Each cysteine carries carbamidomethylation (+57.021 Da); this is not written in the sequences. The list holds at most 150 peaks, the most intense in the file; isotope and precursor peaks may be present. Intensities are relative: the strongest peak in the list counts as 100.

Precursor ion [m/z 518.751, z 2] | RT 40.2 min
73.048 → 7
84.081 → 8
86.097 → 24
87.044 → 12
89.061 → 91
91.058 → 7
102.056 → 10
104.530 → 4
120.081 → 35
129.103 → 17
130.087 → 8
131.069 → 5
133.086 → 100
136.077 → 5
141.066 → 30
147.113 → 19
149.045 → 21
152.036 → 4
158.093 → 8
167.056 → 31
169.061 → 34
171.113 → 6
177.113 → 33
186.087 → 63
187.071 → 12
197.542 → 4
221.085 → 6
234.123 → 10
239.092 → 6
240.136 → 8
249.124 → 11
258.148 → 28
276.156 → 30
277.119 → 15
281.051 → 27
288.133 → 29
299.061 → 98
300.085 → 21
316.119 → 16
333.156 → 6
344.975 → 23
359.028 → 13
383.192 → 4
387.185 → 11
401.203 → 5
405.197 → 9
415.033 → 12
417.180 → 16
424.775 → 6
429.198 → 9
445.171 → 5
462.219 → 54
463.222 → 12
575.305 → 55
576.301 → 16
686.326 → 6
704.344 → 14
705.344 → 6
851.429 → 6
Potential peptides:
1. ANFEIGEEK - 99%
Modifications: none
Theoretical neutral mass: 1035.4873 Da
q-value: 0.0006
Order taken from the database: A1-N2
Peak identities:
- 186.087: b(2)
- 575.305: y(5)
- 462.219: y(4)
- 120.081: imm. F
- 169.061: b(2)-NH3
- 276.156: y(2)
- 258.148: y(2)-H2O
- 86.097: imm. L/I
- 147.113: y(1)
- 129.103: y(1)-H2O
- 704.344: y(6)
- 463.222: y(4) M+1
- 387.185: y(3)-H2O
- 102.056: imm. E
- 405.197: y(3)
- 429.198: int EIGE
- 158.093: a(2)
- 84.081: imm. K-NH3
- 130.087: y(1)-NH3
- 686.326: y(6)-H2O
- 333.156: b(3)
- 705.344: y(6) M+1
- 445.171: b(4)-NH3

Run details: Taxon: Streptococcus pneumoniae TIGR4. Conditions of this sample: strain: TIGR4; material: purified 70S ribosome; genotype: wild type; extract: in-gel trypsin digest, three gel slices. Digestion of the proteins employed trypsin. Data acquired on Q Exactive HF.